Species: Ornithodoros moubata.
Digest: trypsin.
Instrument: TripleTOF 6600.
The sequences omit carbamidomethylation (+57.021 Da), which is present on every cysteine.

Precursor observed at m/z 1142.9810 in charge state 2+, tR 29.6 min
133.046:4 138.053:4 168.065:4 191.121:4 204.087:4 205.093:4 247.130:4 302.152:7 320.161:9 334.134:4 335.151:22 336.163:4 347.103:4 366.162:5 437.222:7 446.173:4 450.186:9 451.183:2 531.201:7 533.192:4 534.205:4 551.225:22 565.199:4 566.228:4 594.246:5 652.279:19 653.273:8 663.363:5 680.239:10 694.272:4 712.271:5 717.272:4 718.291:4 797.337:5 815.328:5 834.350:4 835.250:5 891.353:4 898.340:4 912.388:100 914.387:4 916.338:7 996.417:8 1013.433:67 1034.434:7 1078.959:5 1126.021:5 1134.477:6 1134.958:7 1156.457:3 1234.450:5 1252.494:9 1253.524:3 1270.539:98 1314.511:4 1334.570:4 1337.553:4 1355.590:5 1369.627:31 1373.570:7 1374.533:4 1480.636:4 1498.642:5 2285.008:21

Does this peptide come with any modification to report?
None to report.

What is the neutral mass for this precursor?
The expression (m/z − 1.00728) × 2 evaluates to 2283.947 Da.

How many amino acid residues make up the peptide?
The peptide has 19 residues.

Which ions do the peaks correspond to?
335.151 -> y2; 551.225 -> y4; 652.279 -> y5; 815.328 -> y6; 912.388 -> y7; 1013.433 -> y8; 1270.539 -> y10; 1369.627 -> y11; 1498.642 -> y12; 320.161 -> b3; 916.338 -> b8; 1373.570 -> b12; 534.205 -> y4-NH3; 797.337 -> y6-H2O; 996.417 -> y8-NH3; 1253.524 -> y10-NH3; 1480.636 -> y12-H2O; 302.152 -> b3-H2O; 712.271 -> b6-H2O; 898.340 -> b8-H2O; 191.121 -> a2; 1134.477 -> p-NH3²⁺; 347.103 -> int(CGE); 446.173 -> int(CGEV)

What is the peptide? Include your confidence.
FATYSCGEVQETPYTTDCR
Conf.: 99%

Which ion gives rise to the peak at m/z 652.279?
m/z 652.279 is identified as y5, representing the last 5 residues (TTDCR), charge 1+.

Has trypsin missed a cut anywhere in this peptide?
Missed sites: 0.

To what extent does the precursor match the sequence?
m/z (calc) = 1142.9779; error = +2.7 ppm.